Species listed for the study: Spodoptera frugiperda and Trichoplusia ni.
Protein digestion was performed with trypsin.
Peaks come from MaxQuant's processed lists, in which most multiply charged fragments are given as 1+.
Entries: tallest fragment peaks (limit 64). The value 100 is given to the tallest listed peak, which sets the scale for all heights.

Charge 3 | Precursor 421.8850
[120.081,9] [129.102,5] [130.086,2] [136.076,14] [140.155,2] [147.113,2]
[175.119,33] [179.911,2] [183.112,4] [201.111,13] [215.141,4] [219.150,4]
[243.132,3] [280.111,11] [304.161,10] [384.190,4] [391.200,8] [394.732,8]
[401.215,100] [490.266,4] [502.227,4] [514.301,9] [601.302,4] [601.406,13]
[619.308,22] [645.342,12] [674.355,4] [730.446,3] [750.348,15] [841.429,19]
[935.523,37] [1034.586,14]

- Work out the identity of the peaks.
  - y1, 175.119
- y2, 304.161
- y3, 401.215
- y3++, 201.111
- y4, 514.301
- y5, 645.342
- b3, 391.200
- b4, 490.266
- b5, 619.308
- b6, 750.348
- y3-NH3, 384.190
- b5-H2O, 601.302
- immonium F, 120.081

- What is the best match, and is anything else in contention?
  1. KFDVEMLPER (99%)

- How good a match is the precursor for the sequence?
  That is an error of +0.2 ppm, since the calculated m/z is 421.8849.

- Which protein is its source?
  Mediator of DNA damage checkpoint protein 1 (LOC113503656, A0A7E5WL66, Trichoplusia ni), residues 766 to 775.

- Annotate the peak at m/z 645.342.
  m/z 645.342 represents y5, namely the last 5 residues (MLPER), charge 1+.

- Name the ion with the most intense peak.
  The ion y3 accounts for m/z 401.215: the last 3 residues (PER), charge 1+.